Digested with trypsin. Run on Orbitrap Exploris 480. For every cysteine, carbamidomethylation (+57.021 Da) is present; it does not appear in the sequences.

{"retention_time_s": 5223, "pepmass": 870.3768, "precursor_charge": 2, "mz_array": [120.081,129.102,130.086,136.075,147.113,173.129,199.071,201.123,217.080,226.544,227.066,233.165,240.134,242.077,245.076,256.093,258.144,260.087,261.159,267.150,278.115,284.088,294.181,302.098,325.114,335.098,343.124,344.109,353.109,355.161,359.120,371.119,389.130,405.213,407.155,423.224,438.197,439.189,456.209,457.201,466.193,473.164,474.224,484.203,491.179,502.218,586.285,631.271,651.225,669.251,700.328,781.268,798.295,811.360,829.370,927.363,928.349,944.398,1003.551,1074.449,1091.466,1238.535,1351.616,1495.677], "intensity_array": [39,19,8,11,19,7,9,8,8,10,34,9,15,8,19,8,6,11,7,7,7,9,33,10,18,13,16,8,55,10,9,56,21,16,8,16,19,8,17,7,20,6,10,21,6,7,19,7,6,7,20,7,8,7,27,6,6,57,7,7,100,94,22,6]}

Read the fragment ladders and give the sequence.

The neutral mass is 1738.739 Da for the 2+ precursor at m/z 870.3768.

Reading from the C-terminal end, the y series starts at water plus a proton (19.018):
y1 147.113: +128.095 = K
y2 294.181: +147.068 = F
y3 423.224: +129.043 = E
y4 586.285: +163.061 = Y
y5 700.328: +114.043 = N
y6 829.370: +129.042 = E
y7 944.398: +115.028 = D
y8 1091.466: +147.068 = F
y9 1238.535: +147.069 = F
y10 1351.616: +113.081 = L/I
y12 1495.677: +144.061 = a gap that may be G + S (this step gives no order)
Intact peptide (MH+) less the final y ion: 244.07 = a gap that may be D + E, or M(+15.99) + P (this step gives no order)

b series from the N-terminal end, starting value H+ (1.007):
b2 245.076: +244.069 = a gap that may be D + E, or M(+15.99) + P (this step gives no order)
b3 302.098: +57.022 = G
b4 389.130: +87.032 = S
b5 502.218: +113.088 = L/I

These singly charged ions give only part of the sequence: <244.069>GSLFFDENYEFK. Each L may be isoleucine.

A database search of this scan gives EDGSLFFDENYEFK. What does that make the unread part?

ED accounts for the 244.069 gap (calc. 244.070).
Calculated mass 1738.736 Da; observed 1738.739 Da.

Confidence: 99%
Annotation: Imm-F (120.08); y1-H2O (129.10); y1-NH3 (130.09); Imm-Y (136.08); y1 (147.11); int(SL-CO) (173.13); int(SL) (201.12); a2 (217.08); b2-H2O (227.07); int(LF-CO) (233.17); int(GSL-H2O) (240.13); int(DGS-H2O) (242.08); b2 (245.08); int(GSL) (258.14); int(DGS) (260.09); int(LF) (261.16); int(NY) (278.12); b3-H2O (284.09); y2 (294.18); b3 (302.10); int(DEN) (359.12); b4-H2O (371.12); b4 (389.13); y3-H2O (405.21); int(ENY) (407.16); y3 (423.22); b5-H2O (484.20); b5 (502.22); y4 (586.29); b6-H2O (631.27); y5 (700.33); y6-H2O (811.36); y6 (829.37); y7-NH3 (927.36); y7 (944.40); y8-NH3 (1074.45); y8 (1091.47); y9 (1238.54); y10 (1351.62); y12 (1495.68)